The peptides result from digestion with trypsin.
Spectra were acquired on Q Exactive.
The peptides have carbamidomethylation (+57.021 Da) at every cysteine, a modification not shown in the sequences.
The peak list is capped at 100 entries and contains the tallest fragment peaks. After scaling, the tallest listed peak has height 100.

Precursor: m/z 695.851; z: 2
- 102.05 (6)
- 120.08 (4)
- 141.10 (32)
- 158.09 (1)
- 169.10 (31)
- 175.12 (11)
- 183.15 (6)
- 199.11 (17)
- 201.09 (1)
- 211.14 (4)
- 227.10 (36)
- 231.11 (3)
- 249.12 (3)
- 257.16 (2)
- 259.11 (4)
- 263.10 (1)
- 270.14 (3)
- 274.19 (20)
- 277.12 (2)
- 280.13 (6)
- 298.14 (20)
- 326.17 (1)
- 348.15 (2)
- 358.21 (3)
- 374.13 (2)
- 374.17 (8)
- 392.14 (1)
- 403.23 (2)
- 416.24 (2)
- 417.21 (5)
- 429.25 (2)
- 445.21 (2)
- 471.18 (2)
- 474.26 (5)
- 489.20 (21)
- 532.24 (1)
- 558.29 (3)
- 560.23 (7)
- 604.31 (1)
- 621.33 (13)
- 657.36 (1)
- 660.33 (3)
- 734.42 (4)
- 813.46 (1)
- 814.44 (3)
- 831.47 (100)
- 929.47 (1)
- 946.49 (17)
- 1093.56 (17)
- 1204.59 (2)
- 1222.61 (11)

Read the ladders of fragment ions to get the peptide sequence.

Precursor at m/z 695.851 and 2+, hence neutral mass 1389.687 Da.

We read the y series from the C-terminus, starting from water plus a proton (19.018):
y1 175.12: +156.10 = R
y2 274.19: +99.07 = V
y3 403.23: +129.04 = E
y4 474.26: +71.03 = A
y5 621.33: +147.07 = F
y6 734.42: +113.09 = L/I
y7 831.47: +97.05 = P
y8 946.49: +115.02 = D
y9 1093.56: +147.07 = F
y10 1222.61: +129.05 = E
Intact peptide (MH+) less the final y ion: 168.08 = perhaps A + P (order unknown)

Reading from the N-terminal end, the b series starts at a proton (1.007):
b2 169.10: +168.09 = perhaps A + P (order unknown)
b3 298.14: +129.04 = E
b4 445.21: +147.07 = F
b5 560.23: +115.02 = D

Reading, N- to C-terminus: [gap 168.09]EFDPLFAEVR (unresolved stretches are given as masses). L is written for L/I.

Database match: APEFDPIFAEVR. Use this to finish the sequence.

AP weighs 168.090, for the gap of 168.09.
Its calculated mass is 1389.693 Da, and the precursor gives 1389.687.

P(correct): 99%
Identified fragments: y1 +R = 175.12, y2 +V = 274.19, y3 +E = 403.23, y4 +A = 474.26, y5 +F = 621.33, y6 +I = 734.42, y7 +P = 831.47, y7++ = 416.24, y8 +D = 946.49, y9 +F = 1093.56, y10 +E = 1222.61, y11++ +P = 660.33, b2 +AP = 169.10, b3 +E = 298.14, b4 +F = 445.21, b5 +D = 560.23, y1-NH3 = 158.09, y2-NH3 = 257.16, y5-NH3 = 604.31, y7-H2O = 813.46, y7-NH3 = 814.44, y8-NH3 = 929.47, y10-H2O = 1204.59, b3-H2O = 280.13, a2 = 141.10, a3 = 270.14, a4 = 417.21, a5 = 532.24, int. PI-CO = 183.15, int. PE-CO = 199.11, int. AE = 201.09, int. PI = 211.14, int. PE = 227.10, int. EF-CO = 249.12, int. EF-H2O = 259.11, int. FD = 263.10, int. EF = 277.12, int. DPI = 326.17, int. FAE = 348.15, int. PIF = 358.21, int. EFD-H2O = 374.13, int. PEF = 374.17, int. EFD = 392.14, int. PIFA = 429.25, int. PEFD = 489.20, int. PIFAE = 558.29, int. PIFAEV = 657.36, imm(E) = 102.05, imm(F) = 120.08